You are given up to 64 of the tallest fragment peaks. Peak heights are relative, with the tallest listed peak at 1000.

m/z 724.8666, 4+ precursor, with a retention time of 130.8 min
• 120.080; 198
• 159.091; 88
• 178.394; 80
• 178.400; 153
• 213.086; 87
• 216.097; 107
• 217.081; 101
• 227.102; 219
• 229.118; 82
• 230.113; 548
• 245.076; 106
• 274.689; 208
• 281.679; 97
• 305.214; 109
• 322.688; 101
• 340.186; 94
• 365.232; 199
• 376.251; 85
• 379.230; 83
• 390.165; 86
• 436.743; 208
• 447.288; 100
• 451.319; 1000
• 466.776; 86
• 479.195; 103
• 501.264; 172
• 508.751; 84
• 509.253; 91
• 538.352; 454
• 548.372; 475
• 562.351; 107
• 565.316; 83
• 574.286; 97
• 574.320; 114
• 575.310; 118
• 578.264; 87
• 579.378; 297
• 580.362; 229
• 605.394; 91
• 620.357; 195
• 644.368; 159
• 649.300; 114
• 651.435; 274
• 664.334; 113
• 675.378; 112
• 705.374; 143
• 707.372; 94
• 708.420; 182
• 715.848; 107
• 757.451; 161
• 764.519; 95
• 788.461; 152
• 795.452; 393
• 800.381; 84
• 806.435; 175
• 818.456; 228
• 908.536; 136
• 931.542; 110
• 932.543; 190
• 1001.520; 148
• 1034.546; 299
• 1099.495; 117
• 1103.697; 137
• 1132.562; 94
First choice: [+304.2071]-AAQS[+79.9663]LDEMSQTITDLLSEQK[+304.2071]
Chance of being right: 0.99
Calculated monoisotopic mass: 2895.4434 Da
Explained intensity: 29%
Cleavages seen: 8 of 19
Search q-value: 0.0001
From protein: RB1-inducible coiled-coil protein 1 (RB1CC1, Q8TDY2)
Position in protein: 621-640
Precursor neutral mass: 2895.437 Da
Fragment matches: 281.68 [y2-NH3^2+] | 305.21 [whole tag] | 376.25 [b1] | 447.29 [b2] | 451.32 [y1] | 562.35 [y2-NH3] | 579.38 [y2] | 644.37 [b4-H3PO4] | 708.42 [y3] | 757.45 [b5-H3PO4] | 795.45 [y4] | 908.54 [y5] | 1001.52 [b7-H3PO4] | 1099.50 [b7] | 1132.56 [b8-H3PO4]

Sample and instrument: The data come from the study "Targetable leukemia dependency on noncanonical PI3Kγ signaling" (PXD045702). The biological source of the sample is Homo sapiens. Experimental condition: extract: phosphopeptide enrichment (Fe-NTA). The enzyme used for digestion was trypsin. Spectra were recorded on Orbitrap Fusion Lumos using HCD fragmentation.